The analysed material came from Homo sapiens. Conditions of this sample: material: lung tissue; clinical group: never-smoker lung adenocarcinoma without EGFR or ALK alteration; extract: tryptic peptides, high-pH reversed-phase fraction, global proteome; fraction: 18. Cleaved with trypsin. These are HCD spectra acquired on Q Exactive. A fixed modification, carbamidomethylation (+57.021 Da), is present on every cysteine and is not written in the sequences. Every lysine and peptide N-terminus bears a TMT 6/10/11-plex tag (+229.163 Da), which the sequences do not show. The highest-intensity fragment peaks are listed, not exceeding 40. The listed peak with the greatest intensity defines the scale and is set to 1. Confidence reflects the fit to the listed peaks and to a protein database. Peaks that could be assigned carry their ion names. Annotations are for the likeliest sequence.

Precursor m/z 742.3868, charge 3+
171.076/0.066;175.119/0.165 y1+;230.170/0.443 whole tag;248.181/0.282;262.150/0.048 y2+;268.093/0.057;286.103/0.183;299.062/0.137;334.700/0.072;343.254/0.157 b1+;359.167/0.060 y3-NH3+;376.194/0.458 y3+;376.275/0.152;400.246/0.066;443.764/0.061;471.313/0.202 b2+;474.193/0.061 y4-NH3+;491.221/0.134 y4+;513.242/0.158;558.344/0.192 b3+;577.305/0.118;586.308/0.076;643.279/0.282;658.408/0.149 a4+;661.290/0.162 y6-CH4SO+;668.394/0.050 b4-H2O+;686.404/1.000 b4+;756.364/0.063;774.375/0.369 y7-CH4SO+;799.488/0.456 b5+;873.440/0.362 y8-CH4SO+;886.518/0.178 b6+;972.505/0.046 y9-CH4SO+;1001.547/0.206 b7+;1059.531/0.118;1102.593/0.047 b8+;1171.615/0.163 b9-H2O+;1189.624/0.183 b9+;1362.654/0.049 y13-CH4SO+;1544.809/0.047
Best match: LQSQISDTSVVLSM(ox)DNSR
Conf.: fairly high
Modified residues: oxidation on M14
Explained intensity: 73%
Peptide ends: one end was not made by the enzyme
Stretches of unproven order: V10-M14